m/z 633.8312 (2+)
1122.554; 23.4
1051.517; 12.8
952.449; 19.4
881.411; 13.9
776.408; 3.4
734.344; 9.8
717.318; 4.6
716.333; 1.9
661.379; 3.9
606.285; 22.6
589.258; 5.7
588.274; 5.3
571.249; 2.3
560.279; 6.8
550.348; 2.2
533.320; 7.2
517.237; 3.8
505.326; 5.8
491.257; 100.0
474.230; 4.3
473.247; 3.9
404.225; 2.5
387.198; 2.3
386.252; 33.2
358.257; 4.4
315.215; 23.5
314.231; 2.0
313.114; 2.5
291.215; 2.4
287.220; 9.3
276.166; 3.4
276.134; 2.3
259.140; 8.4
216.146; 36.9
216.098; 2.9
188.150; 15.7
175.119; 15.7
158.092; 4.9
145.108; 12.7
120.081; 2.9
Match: [iTRAQ4plex]-AVAFQN[Deamidated]SQTR
Reliability: high
Modified residues: an iTRAQ 4-plex tag on the N-terminus and deamidation on N6 | Calculated monoisotopic mass: 1265.6486 Da | Precursor mass error: -0.6 ppm | Explained intensity: 90% | From protein: Cytochrome b-c1 complex subunit 2, mitochondrial (Uqcrc2, Q9DB77)
Peaks accounted for:
1122.554; 23.4 ?
1051.517; 12.8 y9+
952.449; 19.4 y8+
881.411; 13.9 y7+
776.408; 3.4 b6+
734.344; 9.8 y6+
717.318; 4.6 y6-NH3+
716.333; 1.9 y6-H2O+
661.379; 3.9 b5+
606.285; 22.6 y5+
589.258; 5.7 y5-NH3+
588.274; 5.3 y5-H2O+
571.249; 2.3 ?
560.279; 6.8 ?
550.348; 2.2 ?
533.320; 7.2 b4+
517.237; 3.8 ?
505.326; 5.8 a4+
491.257; 100.0 y4+
474.230; 4.3 y4-NH3+
473.247; 3.9 y4-H2O+
404.225; 2.5 y3+
387.198; 2.3 y3-NH3+
386.252; 33.2 b3+
358.257; 4.4 a3+
315.215; 23.5 b2+
314.231; 2.0 ?
313.114; 2.5 ?
291.215; 2.4 ?
287.220; 9.3 a2+
276.166; 3.4 y2+
276.134; 2.3 internal-FQ
259.140; 8.4 y2-NH3+
216.146; 36.9 b1+
216.098; 2.9 internal-SQ
188.150; 15.7 a1+
175.119; 15.7 y1+
158.092; 4.9 y1-NH3+
145.108; 12.7 intact tag
120.081; 2.9 imm F

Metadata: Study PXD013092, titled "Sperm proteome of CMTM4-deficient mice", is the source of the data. Sample: Mus musculus. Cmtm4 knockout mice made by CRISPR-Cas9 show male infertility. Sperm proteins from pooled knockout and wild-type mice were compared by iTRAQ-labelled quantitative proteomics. Digested with trypsin. Acquisition was done on Q Exactive.